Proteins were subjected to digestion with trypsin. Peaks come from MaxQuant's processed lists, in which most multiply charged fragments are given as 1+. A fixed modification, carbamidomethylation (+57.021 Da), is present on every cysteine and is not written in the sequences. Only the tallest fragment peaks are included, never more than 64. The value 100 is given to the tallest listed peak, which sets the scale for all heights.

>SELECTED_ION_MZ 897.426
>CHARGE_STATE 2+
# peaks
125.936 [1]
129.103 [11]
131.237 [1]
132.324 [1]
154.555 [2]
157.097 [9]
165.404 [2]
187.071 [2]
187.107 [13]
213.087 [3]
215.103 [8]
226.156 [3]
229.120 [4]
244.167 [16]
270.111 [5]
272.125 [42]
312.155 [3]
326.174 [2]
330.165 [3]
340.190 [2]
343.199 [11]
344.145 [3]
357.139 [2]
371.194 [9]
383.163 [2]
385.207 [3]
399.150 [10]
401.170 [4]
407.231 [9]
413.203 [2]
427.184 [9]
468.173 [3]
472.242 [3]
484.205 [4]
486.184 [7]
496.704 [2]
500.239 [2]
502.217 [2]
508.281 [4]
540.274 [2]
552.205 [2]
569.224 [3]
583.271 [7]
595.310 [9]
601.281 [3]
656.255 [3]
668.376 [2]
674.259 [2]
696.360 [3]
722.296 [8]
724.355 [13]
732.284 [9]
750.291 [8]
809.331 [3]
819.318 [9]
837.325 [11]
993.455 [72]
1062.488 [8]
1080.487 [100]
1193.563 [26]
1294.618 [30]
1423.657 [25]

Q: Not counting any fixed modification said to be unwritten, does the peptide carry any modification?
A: Yes. Mods: deamidation on N3.

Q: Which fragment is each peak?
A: 244.167 is y2 +PK | 407.231 is y3 +Y | 508.281 is y4 +T | 595.310 is y5 +S | 724.355 is y6 +E | 993.455 is y9 +PGD | 1080.487 is y10 +S | 1193.563 is y11 +I | 1294.618 is y12 +T | 1423.657 is y13 +E | 157.097 is b2 +GV | 272.125 is b3 +N[+0.9840] | 371.194 is b4 +V | 500.239 is b5 +E | 601.281 is b6 +T | 226.156 is y2-18 | 1062.488 is y10-18 | 583.271 is b6-18 | 696.360 is b7-18 | 129.103 is a2 | 343.199 is a4 | 472.242 is a5 | 187.107 is VN[+0.9840]-28 internal | 215.103 is VN[+0.9840] internal | 229.120 is VE internal | 270.111 is PGD internal | 312.155 is VET-18 internal | 330.165 is VET internal | 344.145 is N[+0.9840]VE internal | 357.139 is SPGD internal | 399.150 is PGDE internal | 486.184 is PGDES internal

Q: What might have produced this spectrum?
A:
1. GVN[+0.9840]VETISPGDESTYPK (almost certain, 99%)

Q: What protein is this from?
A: peptidylprolyl isomerase (LOC118277183, A0A2H1VP43, Spodoptera frugiperda), residues 2 to 18; it is shared, with other genes numbering 1.

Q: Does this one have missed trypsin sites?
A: No missed cleavages.